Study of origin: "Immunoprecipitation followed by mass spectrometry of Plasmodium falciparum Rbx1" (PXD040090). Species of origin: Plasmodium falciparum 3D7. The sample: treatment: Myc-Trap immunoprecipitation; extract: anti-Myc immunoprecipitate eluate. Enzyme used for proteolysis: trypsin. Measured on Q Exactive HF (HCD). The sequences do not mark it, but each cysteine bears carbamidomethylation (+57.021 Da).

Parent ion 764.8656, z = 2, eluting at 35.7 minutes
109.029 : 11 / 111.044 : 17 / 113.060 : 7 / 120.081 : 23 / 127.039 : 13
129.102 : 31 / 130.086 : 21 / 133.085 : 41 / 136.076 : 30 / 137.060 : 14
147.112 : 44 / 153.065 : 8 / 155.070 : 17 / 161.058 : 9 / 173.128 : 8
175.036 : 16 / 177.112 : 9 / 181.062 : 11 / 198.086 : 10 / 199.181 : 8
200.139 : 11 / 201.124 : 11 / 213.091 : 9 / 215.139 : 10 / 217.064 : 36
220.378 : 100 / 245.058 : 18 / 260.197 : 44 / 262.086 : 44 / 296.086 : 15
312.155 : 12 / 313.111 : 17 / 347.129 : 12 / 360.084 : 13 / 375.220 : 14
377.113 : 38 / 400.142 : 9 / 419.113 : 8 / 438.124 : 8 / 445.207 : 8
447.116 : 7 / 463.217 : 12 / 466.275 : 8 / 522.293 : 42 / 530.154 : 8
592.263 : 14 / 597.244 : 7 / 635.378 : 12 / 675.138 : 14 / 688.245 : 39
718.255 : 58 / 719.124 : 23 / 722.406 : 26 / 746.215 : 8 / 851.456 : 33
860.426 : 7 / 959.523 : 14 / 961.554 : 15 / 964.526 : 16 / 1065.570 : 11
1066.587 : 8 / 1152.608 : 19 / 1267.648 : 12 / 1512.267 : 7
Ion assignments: 120.081 imm. F | 129.102 y1-H2O | 130.086 y1-NH3 | 147.112 y1 | 198.086 b2-CH4SO | 245.058 b2-NH3 | 260.197 y2 | 262.086 b2 | 313.111 b3-CH4SO | 360.084 b3-NH3 | 375.220 y3 | 377.113 b3 | 447.116 b4-NH3 | 463.217 internal SIFD | 522.293 y4 | 635.378 y5 | 722.406 y6 | 851.456 y7 | 964.526 y8 | 1065.570 y9 | 1152.608 y10 | 1267.648 y11
Matches: {"M[Oxidation]NDSTIESIFDIK": "very high, 99%"}
Mods: oxidation on M1; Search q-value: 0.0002; Organism: Plasmodium falciparum; Neutral mass: 1527.717 Da; Stretches of unproven order: M1-N2